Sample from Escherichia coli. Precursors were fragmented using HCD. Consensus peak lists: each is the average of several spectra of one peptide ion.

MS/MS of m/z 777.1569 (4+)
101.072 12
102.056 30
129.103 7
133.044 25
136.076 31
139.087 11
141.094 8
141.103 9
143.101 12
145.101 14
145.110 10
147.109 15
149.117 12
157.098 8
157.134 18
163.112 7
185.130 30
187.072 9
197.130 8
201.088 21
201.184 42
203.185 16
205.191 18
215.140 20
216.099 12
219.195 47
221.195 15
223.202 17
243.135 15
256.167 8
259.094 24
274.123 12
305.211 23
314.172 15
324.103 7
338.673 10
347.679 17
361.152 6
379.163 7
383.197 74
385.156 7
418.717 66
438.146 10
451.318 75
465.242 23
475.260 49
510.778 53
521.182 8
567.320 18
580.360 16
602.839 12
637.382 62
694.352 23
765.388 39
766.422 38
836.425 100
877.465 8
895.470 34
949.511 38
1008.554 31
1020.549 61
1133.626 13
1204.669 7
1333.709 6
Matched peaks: 451.318 y1 +K[iTRAQ8plex], 580.360 y2 +E, 637.382 y3 +G, 766.422 y4 +E, 895.470 y5 +E, 1008.554 y6 +L, 465.242 b1 +[iTRAQ8plex]-C[Carbamidomethyl], 694.352 b3 +TQ, 765.388 b4 +A, 836.425 b5 +A, 949.511 b6 +L, 1020.549 b7 +A, 1133.626 b8 +L, 1204.669 b9 +A, 1333.709 b10 +E, 877.465 y5-H2O, 602.839 y8-H2O²⁺, 157.134 internal AL-CO, 185.130 internal AL, 187.072 internal EG, 197.130 internal TL-H2O, 201.088 internal AE, 215.140 internal TL, 216.099 internal NT, 243.135 internal EL, 256.167 internal AAL, 259.094 internal EE, 274.123 internal LC[Carbamidomethyl], 314.172 internal LAE, 324.103 internal C[Carbamidomethyl]Y, 361.152 internal YNT-H2O, 379.163 internal YNT, 438.146 internal C[Carbamidomethyl]YN, 101.072 Q immonium, 102.056 E immonium, 133.044 C(cam) immonium, 136.076 Y immonium, 305.211 whole tag
Interpretation: [iTRAQ8plex]-C[Carbamidomethyl]TQAALALAELC[Carbamidomethyl]YNTLLEEGEK[iTRAQ8plex]
Posterior probability: 0.99
Modified residues: an iTRAQ 8-plex tag on the N-terminus, carbamidomethylation on C1, carbamidomethylation on C12 and an iTRAQ 8-plex tag on K22
Elemental formula: C120[13C]14H221N33[15N]2O44S2
Calculated monoisotopic mass: 3104.5983 Da
Bonds covered: 15 of 21
Protein match: Glycerol dehydrogenase (gldA, P0A9S5)
Residues whose order the peaks leave open: T2-Q3, L11-L16